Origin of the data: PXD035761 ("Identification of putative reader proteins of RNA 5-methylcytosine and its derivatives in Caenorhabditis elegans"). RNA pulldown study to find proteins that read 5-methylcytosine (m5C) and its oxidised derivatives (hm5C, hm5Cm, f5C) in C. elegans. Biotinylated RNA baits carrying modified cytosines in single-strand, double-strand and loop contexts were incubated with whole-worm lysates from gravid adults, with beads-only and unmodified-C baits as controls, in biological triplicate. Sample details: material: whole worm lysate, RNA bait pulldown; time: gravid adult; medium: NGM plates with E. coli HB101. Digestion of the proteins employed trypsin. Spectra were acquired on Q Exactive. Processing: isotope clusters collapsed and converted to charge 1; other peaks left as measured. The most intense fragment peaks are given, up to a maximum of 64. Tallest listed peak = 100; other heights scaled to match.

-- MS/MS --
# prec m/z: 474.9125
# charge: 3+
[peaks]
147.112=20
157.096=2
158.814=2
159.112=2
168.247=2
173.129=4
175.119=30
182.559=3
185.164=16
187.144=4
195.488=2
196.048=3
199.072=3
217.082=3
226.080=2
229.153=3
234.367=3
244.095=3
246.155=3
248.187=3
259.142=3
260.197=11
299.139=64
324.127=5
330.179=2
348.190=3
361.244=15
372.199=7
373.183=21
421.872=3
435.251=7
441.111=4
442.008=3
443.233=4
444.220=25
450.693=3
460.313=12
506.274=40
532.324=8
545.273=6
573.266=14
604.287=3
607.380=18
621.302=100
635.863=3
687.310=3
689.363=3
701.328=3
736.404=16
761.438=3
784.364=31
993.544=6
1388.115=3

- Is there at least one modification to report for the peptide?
  Yes; deamidation on N3.

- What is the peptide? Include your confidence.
  RTN(deam)AENEFVTIK - 85%; or other - 15%

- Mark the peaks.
  y1 147.11
y2 260.20
internal FVT-H2O 330.18
internal FVT 348.19
y3 361.24
b3 373.18
b4 444.22
y4 460.31
b5 573.27
y5 607.38
b6 687.31

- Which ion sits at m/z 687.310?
  That's b6 at m/z 687.310, in other words the first 6 residues (RTNAEN), charge 1+.

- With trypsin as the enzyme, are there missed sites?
  No cut occurred after R1, so the count is 1.

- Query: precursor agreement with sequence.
  m/z (calc) = 474.9123; error = +0.4 ppm.

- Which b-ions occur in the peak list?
  b3, b4, b5 and b6.